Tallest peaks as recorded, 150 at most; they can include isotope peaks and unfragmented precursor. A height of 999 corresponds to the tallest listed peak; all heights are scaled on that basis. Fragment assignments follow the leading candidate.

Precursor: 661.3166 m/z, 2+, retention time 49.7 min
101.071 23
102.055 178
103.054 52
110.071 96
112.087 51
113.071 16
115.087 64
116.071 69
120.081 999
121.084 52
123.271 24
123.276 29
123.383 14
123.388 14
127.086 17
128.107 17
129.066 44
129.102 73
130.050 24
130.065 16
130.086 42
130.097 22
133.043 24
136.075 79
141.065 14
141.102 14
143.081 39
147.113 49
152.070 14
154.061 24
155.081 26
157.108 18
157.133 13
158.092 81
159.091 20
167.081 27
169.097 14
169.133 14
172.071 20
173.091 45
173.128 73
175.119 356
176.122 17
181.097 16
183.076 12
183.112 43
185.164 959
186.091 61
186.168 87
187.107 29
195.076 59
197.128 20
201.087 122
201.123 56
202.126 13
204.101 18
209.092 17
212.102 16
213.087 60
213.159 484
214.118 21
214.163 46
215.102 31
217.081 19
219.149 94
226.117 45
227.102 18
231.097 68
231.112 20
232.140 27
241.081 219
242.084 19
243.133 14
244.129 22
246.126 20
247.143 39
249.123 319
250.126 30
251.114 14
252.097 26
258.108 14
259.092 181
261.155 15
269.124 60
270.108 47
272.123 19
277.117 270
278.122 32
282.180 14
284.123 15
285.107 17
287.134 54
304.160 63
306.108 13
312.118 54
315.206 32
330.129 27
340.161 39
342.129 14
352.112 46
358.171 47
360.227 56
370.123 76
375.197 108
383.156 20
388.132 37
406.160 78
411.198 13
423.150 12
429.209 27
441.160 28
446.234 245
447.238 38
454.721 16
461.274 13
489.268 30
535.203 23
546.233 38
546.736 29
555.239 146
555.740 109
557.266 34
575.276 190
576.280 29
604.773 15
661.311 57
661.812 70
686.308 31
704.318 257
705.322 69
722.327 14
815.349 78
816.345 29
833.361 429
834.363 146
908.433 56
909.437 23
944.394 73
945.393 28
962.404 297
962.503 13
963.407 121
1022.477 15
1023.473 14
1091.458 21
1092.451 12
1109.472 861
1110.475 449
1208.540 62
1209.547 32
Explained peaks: 102.06 -> imm. E | 112.09 -> imm. R-17 | 115.09 -> int AA-28 | 120.08 -> imm. F | 121.08 -> imm. F 13C | 143.08 -> int AA | 157.11 -> y1-18 | 158.09 -> y1-17 | 173.09 -> int EA-28 | 175.12 -> y1 | 176.12 -> y1 13C | 183.08 -> int EA-18 | 185.16 -> a2 | 186.17 -> a2 13C | 201.09 -> int EA | 213.16 -> b2 | 214.16 -> b2 13C | 219.15 -> int VF-28 | 231.10 -> int EE-28 | 241.08 -> int EE-18 | 242.08 -> int EE-18 13C | 247.14 -> int VF | 249.12 -> int FE-28 | 250.13 -> int FE-28 13C | 259.09 -> int EE | 272.12 -> int EAA | 277.12 -> int FE | 278.12 -> int FE 13C | 287.13 -> y2-17 | 304.16 -> y2 | 312.12 -> int EEA-18 | 330.13 -> int EEA | 358.17 -> y3-17 | 360.23 -> b3 | 370.12 -> int EEE-18 | 375.20 -> y3 | 388.13 -> int EEE | 406.16 -> int FEE | 429.21 -> y4-17 | 446.23 -> y4 | 447.24 -> y4 13C | 461.27 -> a4 | 489.27 -> b4 | 535.20 -> int FEEE | 546.23 -> y9-18^2+ | 546.74 -> y9-18^2+ 13C | 555.24 -> y9^2+ | 555.74 -> y9^2+ 13C | 557.27 -> y5-18 | 575.28 -> y5 | 576.28 -> y5 13C | 604.77 -> y10^2+ | 661.31 -> p^2+ | 661.81 -> p^2+ 13C | 686.31 -> y6-18 | 704.32 -> y6 | 705.32 -> y6 13C | 815.35 -> y7-18 | 816.35 -> y7-18 13C | 833.36 -> y7 | 834.36 -> y7 13C | 944.39 -> y8-18 | 945.39 -> y8-18 13C | 962.40 -> y8 | 963.41 -> y8 13C | 1091.46 -> y9-18 | 1092.45 -> y9-18 13C | 1109.47 -> y9 | 1110.48 -> y9 13C | 1208.54 -> y10 | 1209.55 -> y10 13C
First choice: IVFEEEEAAER
Probability: 0.99
Alternatives: -
PTMs: none | Formula: C57H88N14O22 | Matched intensity: 81% | Backbone bonds with an ion: 10 of 10 | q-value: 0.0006 | Protein: BMA-SQD-1 (bma-sqd-1, A0A0K0JQX1) | Organism: Brugia malayi | Observed mass: 1320.619 Da | Cleavage: one end was not made by the enzyme | Residues the ladder does not order: none

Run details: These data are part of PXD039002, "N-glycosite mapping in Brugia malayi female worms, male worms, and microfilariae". Sample species: Brugia malayi. Experimental condition: material: microfilariae; time: microfilariae; treatment: PNGase F deglycosylation in 18O water; extract: total tryptic peptides (no enrichment). Proteins were cut into peptides with trypsin. Note that the data were acquired on Q Exactive with HCD fragmentation.